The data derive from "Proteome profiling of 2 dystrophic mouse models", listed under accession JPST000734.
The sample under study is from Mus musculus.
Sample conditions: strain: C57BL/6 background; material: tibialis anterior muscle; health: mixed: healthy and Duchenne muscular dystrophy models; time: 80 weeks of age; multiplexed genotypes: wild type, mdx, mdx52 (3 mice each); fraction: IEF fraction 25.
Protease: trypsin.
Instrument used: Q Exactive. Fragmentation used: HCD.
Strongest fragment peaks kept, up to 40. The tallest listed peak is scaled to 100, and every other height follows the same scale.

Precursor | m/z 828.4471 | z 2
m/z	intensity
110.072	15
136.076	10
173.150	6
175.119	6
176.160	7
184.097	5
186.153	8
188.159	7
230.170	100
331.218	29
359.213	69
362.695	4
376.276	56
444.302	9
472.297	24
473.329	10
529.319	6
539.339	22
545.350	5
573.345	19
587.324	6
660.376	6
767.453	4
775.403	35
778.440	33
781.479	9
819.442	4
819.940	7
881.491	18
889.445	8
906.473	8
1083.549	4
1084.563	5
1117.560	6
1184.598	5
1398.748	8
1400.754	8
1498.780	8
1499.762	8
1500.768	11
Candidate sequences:
- [TMT6plex]-ELTSDNK[Succinyl]YK[TMT6plex] (prob. 90%)
Molecular formula: C67[13C]8H120N14[15N]2O25 | Intensity explained: 71% | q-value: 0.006
Explained peaks: 136.08: imm(Y), 230.17: cleaved tag, 331.22: a(1), 359.21: b(1), 376.28: y(1), 444.30: a(2), 472.30: b(2), 539.34: y(2), 545.35: a(3), 573.35: b(3), 660.38: b(4), 767.45: y(3), 775.40: b(5), 819.44: precursor-H2O^2, 819.94: precursor-NH3^2, 881.49: y(4), 889.45: b(6), 1083.55: y(6), 1117.56: b(7), 1184.60: y(7)